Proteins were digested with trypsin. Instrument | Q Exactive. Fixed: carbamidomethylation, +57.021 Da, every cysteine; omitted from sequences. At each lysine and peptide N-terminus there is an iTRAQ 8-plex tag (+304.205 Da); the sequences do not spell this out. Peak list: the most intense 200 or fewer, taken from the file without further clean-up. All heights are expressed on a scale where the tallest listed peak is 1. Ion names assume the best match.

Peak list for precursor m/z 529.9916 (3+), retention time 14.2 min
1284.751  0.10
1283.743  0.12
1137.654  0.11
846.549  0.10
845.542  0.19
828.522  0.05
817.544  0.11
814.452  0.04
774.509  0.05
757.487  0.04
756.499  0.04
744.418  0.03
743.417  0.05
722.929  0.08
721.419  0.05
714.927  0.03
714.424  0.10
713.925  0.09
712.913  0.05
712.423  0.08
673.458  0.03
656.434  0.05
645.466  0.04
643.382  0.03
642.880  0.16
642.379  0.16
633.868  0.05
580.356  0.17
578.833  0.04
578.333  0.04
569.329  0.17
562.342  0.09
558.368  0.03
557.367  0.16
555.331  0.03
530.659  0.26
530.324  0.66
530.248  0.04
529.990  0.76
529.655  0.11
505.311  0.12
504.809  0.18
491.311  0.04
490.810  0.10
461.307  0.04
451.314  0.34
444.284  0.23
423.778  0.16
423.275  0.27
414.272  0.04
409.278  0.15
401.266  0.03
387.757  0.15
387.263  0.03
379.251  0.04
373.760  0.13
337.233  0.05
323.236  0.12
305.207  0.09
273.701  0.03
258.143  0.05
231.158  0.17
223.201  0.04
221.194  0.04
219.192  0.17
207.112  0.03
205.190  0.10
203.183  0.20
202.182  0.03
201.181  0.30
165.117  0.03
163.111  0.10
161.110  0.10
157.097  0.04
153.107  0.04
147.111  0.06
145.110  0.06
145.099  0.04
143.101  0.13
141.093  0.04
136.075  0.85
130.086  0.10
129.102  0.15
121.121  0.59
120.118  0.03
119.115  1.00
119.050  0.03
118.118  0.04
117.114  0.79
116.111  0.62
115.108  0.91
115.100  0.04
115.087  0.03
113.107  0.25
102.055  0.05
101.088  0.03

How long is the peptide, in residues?
Peptide length = 8 residues.

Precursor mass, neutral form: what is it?
Result 1586.953 Da; calc: (m/z − 1.00728) × 3.

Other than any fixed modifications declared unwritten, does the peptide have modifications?
No, none to report.

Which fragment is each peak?
451.314: y1
580.356: y2
743.417: y3
814.452: y4
461.307: b1
231.158: b1 2+
673.458: b3
337.233: b3 2+
774.509: b4
387.757: b4 2+
845.542: b5
423.275: b5 2+
504.809: b6 2+
1137.654: b7
569.329: b7 2+
562.342: y2-H2O
555.331: y7-H2O 2+
557.367: b2-NH3
656.434: b3-NH3
756.499: b4-H2O
757.487: b4-NH3
828.522: b5-NH3
414.272: b5-H2O 2+
645.466: a3
817.544: a5
529.990: prec 3+
102.055: immonium E
136.075: immonium Y
113.107: reporter ion
115.108: reporter ion
116.111: reporter ion
117.114: reporter ion
118.118: reporter ion
119.115: reporter ion
120.118: reporter ion
121.121: reporter ion
423.778: b5 2+ isotope
505.311: b6 2+ isotope
530.324: prec 3+ isotope
530.659: prec 3+ 2nd isotope
558.368: b2-NH3 isotope
744.418: y3 isotope
846.549: b5 isotope

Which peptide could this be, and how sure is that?
* RLVTAYEK	99%

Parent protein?
14kDa apolipoprotein (Q6SXN7), residues 41 to 48.

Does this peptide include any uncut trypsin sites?
The chain stayed uncut after R1, which makes 1.